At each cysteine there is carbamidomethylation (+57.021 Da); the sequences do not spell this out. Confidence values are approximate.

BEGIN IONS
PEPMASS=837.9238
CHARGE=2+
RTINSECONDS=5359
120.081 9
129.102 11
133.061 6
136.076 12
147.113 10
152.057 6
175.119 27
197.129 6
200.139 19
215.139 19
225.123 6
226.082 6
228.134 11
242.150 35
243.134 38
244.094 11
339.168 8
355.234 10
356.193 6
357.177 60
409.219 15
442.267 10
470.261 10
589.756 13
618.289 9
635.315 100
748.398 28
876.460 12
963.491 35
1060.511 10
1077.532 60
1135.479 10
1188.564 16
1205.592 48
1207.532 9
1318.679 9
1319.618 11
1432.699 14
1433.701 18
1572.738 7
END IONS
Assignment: LENLQNSQLPESFR
Confidence: 99%
Mods: none
Chemical formula: C72H115N21O25
Precursor error: -2.5 ppm
Share of listed intensity explained: 81%
Backbone bonds with an ion: 10 of 13
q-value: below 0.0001
Protein's organism: Homo sapiens
Precursor neutral mass: 1673.833 Da
Order not fixed by the main ion series: L1-E2, P10-E11, S12-F13
Fragment annotation: 635.315 y5 | 1077.532 y9 | 357.177 b3 | 1205.592 y10 | 243.134 b2 | 242.150 internal LQ | 963.491 y8 | 748.398 y6 | 175.119 y1 | 215.139 a2 | 200.139 internal NL-CO | 1188.564 y10-NH3 | 409.219 y3 | 876.460 y7 | 244.094 internal EN | 228.134 internal NL | 442.267 a4 | 1060.511 y9-NH3 | 470.261 b4 | 618.289 y5-NH3 | 120.081 immonium F | 1318.679 y11 | 339.168 b3-H2O | 225.123 b2-H2O | 356.193 internal NLQ | 226.082 internal EN-H2O

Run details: Organism: Homo sapiens. The sample: strain: MOLM-14; material: cells; genotype: NRAS G12C; extract: multiplexed kinase inhibitor bead enrichment. Digestion protease: trypsin. Tandem mass spectra were obtained on Q Exactive HF by means of HCD fragmentation.